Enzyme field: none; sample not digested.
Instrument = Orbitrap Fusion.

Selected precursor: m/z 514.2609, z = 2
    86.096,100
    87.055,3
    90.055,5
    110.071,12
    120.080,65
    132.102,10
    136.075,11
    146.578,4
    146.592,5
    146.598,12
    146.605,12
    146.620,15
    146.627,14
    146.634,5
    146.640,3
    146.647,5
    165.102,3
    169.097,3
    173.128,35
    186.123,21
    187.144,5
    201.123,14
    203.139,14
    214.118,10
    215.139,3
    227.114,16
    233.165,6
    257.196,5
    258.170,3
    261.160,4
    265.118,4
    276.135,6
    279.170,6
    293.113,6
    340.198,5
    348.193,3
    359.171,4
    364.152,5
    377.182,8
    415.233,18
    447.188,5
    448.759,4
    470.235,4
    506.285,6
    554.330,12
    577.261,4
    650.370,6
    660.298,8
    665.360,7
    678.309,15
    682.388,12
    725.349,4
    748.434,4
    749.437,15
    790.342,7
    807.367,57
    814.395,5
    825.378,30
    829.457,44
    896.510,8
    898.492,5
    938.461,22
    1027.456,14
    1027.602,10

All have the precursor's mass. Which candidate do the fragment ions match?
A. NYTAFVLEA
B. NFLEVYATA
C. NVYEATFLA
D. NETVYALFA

Choice C (NVYEATFLA). Matched fragment ions of the b and y series: 2 for A, 2 for B, 9 for C and 3 for D.

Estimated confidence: almost certain, 99%
Peak assignments: 90.055 y1, 203.139 y2, 814.395 y7, 214.118 b2, 377.182 b3, 577.261 b5, 678.309 b6, 825.378 b7, 938.461 b8, 359.171 b3-18, 660.298 b6-18, 807.367 b7-18, 87.055 a1, 186.123 a2, 233.165 int. FL-28, 261.160 int. FL, 265.118 int. YE-28, 293.113 int. YE, 364.152 int. YEA, 86.096 Imm-L/I, 120.080 Imm-F, 136.075 Imm-Y